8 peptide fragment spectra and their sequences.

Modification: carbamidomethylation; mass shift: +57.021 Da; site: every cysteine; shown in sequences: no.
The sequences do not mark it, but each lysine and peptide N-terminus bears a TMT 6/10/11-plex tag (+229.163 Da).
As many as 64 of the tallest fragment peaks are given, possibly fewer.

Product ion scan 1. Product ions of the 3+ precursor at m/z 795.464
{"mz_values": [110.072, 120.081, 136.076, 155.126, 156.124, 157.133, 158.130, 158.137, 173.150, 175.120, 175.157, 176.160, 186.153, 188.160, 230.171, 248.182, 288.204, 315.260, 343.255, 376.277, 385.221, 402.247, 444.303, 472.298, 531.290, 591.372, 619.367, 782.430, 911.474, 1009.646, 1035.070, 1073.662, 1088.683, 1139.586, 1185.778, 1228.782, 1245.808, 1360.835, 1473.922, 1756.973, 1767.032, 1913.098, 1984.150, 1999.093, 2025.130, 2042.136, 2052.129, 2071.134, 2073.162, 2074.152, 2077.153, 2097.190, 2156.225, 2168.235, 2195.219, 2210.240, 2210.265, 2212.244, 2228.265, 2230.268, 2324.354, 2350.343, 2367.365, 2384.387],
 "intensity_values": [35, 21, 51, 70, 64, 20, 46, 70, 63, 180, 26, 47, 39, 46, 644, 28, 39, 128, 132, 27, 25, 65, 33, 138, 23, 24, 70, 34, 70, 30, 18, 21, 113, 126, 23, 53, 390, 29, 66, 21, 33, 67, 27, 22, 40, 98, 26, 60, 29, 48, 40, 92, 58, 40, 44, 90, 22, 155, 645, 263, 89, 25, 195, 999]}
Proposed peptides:
1) IEFYELDKKENIR: 99%
Explained peaks: 120.081 is imm(F); 136.076 is imm(Y); 175.120 is y1; 230.171 is tag ion; 288.204 is y2; 315.260 is a1; 343.255 is b1; 385.221 is y3-NH3; 402.247 is y3; 444.303 is a2; 472.298 is b2; 531.290 is y4; 591.372 is a3; 619.367 is b3; 782.430 is b4; 911.474 is b5; 1139.586 is b7; 1228.782 is y6-NH3; 1245.808 is y6; 1360.835 is y7; 1473.922 is y8; 1913.098 is y11; 2042.136 is y12; 2097.190 is b11; 2210.265 is b12; 2384.387 is precursor

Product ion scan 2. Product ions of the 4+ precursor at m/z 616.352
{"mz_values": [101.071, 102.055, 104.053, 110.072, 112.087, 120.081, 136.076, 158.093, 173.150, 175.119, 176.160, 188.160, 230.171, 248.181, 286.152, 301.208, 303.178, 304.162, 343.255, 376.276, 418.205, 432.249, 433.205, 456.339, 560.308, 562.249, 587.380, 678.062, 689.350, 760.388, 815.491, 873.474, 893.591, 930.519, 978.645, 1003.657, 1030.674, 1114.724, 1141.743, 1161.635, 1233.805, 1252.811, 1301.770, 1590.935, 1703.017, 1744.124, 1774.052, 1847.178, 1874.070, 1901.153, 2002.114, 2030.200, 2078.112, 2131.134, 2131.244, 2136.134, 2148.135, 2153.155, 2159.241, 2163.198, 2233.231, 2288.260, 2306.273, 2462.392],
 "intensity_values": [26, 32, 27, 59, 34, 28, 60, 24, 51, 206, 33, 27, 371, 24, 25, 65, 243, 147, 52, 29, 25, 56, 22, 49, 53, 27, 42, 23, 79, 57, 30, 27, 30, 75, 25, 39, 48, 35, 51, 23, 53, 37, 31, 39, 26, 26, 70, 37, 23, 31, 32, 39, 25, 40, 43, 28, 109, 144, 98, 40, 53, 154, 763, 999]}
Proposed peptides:
1) AMQEALAKLKEEEER: 99%
Explained peaks: 101.071 is imm(Q); 102.055 is imm(E); 104.053 is imm(M); 112.087 is imm(R-NH3); 158.093 is y1-NH3; 175.119 is y1; 230.171 is tag ion; 286.152 is y2-H2O; 301.208 is b1; 304.162 is y2; 432.249 is b2; 433.205 is y3; 560.308 is b3; 562.249 is y4; 689.350 is b4; 760.388 is b5; 873.474 is b6; 1161.635 is y7; 1301.770 is b8; 1703.017 is y10; 1774.052 is y11; 1901.153 is b11; 2030.200 is b12; 2131.244 is a13; 2159.241 is b13; 2462.392 is precursor

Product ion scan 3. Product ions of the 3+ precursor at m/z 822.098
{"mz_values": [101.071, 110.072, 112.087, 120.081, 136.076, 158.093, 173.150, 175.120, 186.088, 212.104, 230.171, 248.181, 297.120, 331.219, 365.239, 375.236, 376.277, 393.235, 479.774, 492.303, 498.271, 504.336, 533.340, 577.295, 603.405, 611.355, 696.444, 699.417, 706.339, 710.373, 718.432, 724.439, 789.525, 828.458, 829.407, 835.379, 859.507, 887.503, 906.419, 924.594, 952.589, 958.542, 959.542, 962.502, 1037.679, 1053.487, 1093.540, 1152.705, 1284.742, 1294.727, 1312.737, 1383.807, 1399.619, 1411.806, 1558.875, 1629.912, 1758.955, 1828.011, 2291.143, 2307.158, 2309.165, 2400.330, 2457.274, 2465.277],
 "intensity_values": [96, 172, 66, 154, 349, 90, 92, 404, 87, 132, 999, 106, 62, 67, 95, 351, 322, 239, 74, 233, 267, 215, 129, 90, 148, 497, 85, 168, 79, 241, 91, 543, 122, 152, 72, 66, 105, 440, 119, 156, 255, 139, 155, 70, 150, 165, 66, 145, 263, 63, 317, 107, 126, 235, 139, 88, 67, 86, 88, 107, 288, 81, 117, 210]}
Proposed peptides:
1) TTKYISCVFAEESDLSR: 99%
Explained peaks: 112.087 is imm(R-NH3); 120.081 is imm(F); 136.076 is imm(Y); 158.093 is y1-NH3; 175.120 is y1; 230.171 is tag ion; 331.219 is b1; 375.236 is y3; 533.340 is b5 2+; 577.295 is y5; 706.339 is y6; 789.525 is b3; 835.379 is y7; 906.419 is y8; 924.594 is a4; 952.589 is b4; 1053.487 is y9; 1152.705 is b6; 1284.742 is a7; 1294.727 is b7-H2O; 1312.737 is b7; 1383.807 is a8; 1399.619 is y12; 1411.806 is b8; 1558.875 is b9; 1629.912 is b10; 1758.955 is b11

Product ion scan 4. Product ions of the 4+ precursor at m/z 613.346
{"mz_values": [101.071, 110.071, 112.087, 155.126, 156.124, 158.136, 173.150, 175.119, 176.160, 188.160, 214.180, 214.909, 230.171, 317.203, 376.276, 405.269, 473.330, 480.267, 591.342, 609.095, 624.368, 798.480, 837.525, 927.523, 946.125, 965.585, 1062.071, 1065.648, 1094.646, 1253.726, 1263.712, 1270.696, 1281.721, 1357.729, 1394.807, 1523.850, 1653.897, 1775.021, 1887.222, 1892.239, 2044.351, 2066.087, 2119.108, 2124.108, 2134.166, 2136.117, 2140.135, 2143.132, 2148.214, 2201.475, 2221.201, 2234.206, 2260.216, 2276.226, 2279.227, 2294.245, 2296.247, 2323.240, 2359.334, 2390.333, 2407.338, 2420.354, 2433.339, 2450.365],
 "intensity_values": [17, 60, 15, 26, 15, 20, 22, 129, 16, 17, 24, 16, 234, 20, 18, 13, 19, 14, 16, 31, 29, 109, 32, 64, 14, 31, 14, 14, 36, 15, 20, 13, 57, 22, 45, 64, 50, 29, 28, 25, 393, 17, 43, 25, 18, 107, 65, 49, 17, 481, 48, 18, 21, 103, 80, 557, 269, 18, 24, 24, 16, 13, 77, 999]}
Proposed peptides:
1) SYKQQSTLEEHKER: 99%
Explained peaks: 101.071 is imm(Q); 110.071 is imm(H); 112.087 is imm(R-NH3); 175.119 is y1; 230.171 is tag ion; 317.203 is b1; 480.267 is b2; 609.095 is precursor-NH3 4+; 798.480 is y4; 837.525 is b3; 927.523 is y5; 965.585 is b4; 1253.726 is a7; 1263.712 is b7-H2O; 1270.696 is y8; 1281.721 is b7; 1357.729 is y9; 1394.807 is b8; 1523.850 is b9; 2134.166 is y13; 2450.365 is precursor

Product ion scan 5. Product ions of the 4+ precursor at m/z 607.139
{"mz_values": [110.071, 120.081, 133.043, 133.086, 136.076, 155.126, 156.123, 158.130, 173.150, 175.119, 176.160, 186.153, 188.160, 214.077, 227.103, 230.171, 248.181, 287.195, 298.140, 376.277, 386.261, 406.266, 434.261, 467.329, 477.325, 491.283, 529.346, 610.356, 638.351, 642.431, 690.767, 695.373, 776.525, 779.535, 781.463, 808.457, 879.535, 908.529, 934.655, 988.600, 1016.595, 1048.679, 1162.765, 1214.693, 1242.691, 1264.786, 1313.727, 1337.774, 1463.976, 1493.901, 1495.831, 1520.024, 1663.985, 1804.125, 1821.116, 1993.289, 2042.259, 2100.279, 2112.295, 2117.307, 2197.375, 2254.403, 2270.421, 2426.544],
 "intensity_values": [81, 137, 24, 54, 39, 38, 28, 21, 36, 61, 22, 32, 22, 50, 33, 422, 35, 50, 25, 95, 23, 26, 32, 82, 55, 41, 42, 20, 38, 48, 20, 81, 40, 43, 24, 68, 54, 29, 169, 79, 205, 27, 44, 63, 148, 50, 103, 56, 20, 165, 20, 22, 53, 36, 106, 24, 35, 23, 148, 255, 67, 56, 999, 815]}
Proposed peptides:
1) GFGFGLVKLDVKTK: 90%
Explained peaks: 120.081 is imm(F); 230.171 is tag ion; 287.195 is b1; 376.277 is y1; 406.266 is a2; 434.261 is b2; 467.329 is y4 2+; 477.325 is y2; 491.283 is b3; 610.356 is a4; 638.351 is b4; 695.373 is b5; 808.457 is b6; 1048.679 is y5; 1264.786 is b8

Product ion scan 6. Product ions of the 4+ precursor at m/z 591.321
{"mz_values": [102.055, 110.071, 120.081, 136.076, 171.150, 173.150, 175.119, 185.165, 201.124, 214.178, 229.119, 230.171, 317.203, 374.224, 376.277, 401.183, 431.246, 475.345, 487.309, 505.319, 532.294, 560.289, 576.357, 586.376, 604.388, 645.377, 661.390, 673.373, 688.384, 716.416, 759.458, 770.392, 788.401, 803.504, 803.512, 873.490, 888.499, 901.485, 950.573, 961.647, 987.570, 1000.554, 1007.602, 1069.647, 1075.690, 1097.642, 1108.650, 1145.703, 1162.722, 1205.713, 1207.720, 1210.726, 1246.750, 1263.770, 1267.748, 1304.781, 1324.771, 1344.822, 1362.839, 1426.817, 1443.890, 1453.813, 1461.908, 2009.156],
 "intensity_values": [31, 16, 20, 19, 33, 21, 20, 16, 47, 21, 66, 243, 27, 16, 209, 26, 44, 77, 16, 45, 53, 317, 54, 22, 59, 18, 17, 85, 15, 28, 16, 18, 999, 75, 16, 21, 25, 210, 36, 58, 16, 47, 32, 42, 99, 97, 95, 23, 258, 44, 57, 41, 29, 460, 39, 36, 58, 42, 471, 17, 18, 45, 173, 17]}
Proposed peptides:
1) KTDFFIGGEEGM(+15.99)AEK: 90%
Explained peaks: 102.055 is imm(E); 120.081 is imm(F); 230.171 is tag ion; 376.277 is y1; 487.309 is y2-H2O; 505.319 is y2; 576.357 is y3; 716.416 is y5-CH4SO; 803.504 is b3; 950.573 is b4; 1069.647 is a5; 1097.642 is b5; 1210.726 is b6; 1267.748 is b7; 1324.771 is b8; 1453.813 is b9

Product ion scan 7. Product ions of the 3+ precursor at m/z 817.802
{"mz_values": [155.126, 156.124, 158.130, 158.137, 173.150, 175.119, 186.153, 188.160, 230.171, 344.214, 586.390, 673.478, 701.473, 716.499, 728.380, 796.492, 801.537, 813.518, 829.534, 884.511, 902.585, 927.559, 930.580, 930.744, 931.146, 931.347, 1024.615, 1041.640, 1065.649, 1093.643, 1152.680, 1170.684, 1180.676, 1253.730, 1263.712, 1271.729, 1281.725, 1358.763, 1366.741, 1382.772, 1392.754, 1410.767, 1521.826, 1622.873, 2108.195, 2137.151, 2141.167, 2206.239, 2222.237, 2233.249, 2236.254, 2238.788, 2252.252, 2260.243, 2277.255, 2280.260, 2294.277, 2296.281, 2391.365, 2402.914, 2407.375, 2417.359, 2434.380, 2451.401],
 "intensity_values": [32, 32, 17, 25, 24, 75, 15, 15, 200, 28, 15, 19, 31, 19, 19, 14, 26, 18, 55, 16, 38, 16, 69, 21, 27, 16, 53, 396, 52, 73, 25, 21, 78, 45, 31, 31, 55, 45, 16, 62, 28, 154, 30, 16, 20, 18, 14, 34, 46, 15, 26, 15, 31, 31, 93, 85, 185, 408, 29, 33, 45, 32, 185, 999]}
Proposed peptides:
1) NKQTYSTEPNNLKAR: 99%
Explained peaks: 175.119 is y1; 230.171 is tag ion; 344.214 is b1; 586.390 is y3-NH3; 673.478 is a2; 701.473 is b2; 716.499 is y4; 796.492 is internal-PNNLK; 801.537 is a3; 813.518 is y5-NH3; 829.534 is b3; 902.585 is a4; 927.559 is y6-NH3; 930.580 is b4; 1024.615 is y7-NH3; 1041.640 is y7; 1065.649 is a5; 1093.643 is b5; 1152.680 is y8-H2O; 1170.684 is y8; 1180.676 is b6; 1253.730 is y9-H2O; 1263.712 is b7-H2O; 1271.729 is y9; 1281.725 is b7; 1358.763 is y10; 1382.772 is a8; 1392.754 is b8-H2O; 1410.767 is b8; 1521.826 is y11; 1622.873 is y12; 2108.195 is y14; 2206.239 is b13; 2260.243 is b14-NH3; 2451.401 is precursor

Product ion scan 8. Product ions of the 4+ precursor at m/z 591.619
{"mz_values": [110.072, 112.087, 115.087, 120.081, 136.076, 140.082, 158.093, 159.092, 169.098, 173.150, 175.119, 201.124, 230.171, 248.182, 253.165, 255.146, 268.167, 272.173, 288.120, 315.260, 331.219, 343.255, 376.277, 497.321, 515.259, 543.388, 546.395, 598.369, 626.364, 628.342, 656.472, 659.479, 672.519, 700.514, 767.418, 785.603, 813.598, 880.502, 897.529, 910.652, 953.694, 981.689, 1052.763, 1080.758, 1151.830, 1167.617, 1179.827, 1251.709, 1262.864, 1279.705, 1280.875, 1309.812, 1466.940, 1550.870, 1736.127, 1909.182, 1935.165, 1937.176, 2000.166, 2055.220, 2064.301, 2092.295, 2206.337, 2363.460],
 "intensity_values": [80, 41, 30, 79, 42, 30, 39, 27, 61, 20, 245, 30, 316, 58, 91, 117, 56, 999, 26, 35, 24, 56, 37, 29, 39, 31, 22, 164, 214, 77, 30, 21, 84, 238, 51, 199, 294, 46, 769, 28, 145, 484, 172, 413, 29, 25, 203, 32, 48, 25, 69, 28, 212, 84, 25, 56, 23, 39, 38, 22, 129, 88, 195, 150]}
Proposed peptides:
1) LKLPAVVTADLRLNEPR: 99%
Explained peaks: 112.087 is imm(R-NH3); 158.093 is y1-NH3; 169.098 is internal-PA; 175.119 is y1; 201.124 is internal-VT; 230.171 is tag ion; 255.146 is y2-NH3; 268.167 is internal-PAV; 272.173 is y2; 288.120 is internal-TAD; 315.260 is a1; 343.255 is b1; 497.321 is internal-LRLN; 515.259 is y4; 628.342 is y5; 672.519 is a2; 700.514 is b2; 767.418 is y6-NH3; 785.603 is a3; 813.598 is b3; 880.502 is y7-NH3; 897.529 is y7; 910.652 is b4; 953.694 is a5; 981.689 is b5; 1052.763 is a6; 1080.758 is b6; 1151.830 is a7; 1167.617 is y10-NH3; 1179.827 is b7; 1262.864 is b8-H2O; 1280.875 is b8; 1466.940 is b10; 1550.870 is y14; 1736.127 is b12; 2064.301 is a15; 2092.295 is b15; 2363.460 is precursor

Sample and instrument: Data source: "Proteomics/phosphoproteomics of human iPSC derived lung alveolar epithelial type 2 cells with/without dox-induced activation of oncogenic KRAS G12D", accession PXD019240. The analysed material came from Homo sapiens. The digest was prepared with trypsin. Acquisition was done on Q Exactive HF-X. Fragment peaks have been charge-reduced to 1+ wherever their charge could be determined.